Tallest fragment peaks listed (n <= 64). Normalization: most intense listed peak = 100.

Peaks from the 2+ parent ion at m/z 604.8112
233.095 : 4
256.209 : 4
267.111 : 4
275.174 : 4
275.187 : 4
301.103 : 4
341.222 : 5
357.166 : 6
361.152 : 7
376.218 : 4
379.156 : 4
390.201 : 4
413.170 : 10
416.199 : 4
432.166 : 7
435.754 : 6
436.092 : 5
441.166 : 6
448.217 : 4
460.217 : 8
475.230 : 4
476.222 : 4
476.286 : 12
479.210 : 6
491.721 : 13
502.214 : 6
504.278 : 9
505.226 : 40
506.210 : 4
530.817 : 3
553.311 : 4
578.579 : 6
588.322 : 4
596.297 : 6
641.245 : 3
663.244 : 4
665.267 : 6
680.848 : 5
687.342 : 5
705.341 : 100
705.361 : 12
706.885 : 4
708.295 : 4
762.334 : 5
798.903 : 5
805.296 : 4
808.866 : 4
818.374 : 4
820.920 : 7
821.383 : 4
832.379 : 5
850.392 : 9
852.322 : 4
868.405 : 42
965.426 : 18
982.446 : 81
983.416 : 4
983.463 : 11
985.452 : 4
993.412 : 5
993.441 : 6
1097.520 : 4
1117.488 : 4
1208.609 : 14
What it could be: {"LINYTVDDAGK": "99%"}
Modified residues: none
Chemical formula: C53H85N13O19
Theoretical neutral mass: 1207.6085 Da
Share of listed intensity explained: 60%
Cleavages seen: 6 of 10
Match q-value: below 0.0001
Protein match: D-arabinono-1,4-lactone oxidase (alo1, Q9HDX8)
Position in protein: 338-348
Taxon: Schizosaccharomyces pombe
Measured neutral mass: 1207.608 Da
Residues whose order the peaks leave open: T5-V6, A9-K11
Peak identities:
705.341 y7
982.446 y9
868.405 y8
505.226 y5
965.426 y9-NH3
1208.609 parent
491.721 y9^2
476.286 a4
850.392 y8-H2O
504.278 b4
479.210 int. YTVD
596.297 parent-NH3^2
341.222 b3
687.342 y7-H2O
275.174 y3
390.201 y4

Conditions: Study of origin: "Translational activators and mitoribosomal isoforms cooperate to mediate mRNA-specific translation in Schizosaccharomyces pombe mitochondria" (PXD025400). Biological source: Schizosaccharomyces pombe 927. The study identifies translational activators (Cbp7, Cbp8) and partners controlling Cytb and Cox1 synthesis in fission yeast mitochondria. cMyc-tagged Cbp7, Mrh5 and Ppr4 were immunoprecipitated from mitochondrial extracts, with an untagged wild type as control, and co-purifying proteins were identified by LC-MS/MS. Proteins were digested with trypsin. The measurements were made on timsTOF Pro.